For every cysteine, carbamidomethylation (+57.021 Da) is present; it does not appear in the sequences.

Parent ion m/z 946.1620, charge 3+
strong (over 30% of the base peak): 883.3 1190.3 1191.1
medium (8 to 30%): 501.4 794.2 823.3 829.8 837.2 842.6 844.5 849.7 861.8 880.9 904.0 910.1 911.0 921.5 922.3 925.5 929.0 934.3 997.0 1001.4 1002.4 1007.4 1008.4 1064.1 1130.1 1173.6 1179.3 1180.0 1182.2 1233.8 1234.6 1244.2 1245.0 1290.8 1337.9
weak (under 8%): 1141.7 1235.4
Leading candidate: LGSLSPGVLDGLSQLQELYLQNNDLK + a sodium ion in place of a proton (+21.982 Da) (site open) (confidence 40%); alternatively something unlisted (confidence 60%)
Observed mass: 2835.464 Da
Fragment annotation: 844.5 y7, 910.1 y15(2+), 997.0 b19(2+), 1007.4 y8, 1008.4 y8 isotope, 1141.7 y20(2+), 1190.3 y21(2+), 1233.8 y22(2+)

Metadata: The digest was prepared with trypsin. Fragmented by CID. Fragment m/z values are accurate only to about 0.5.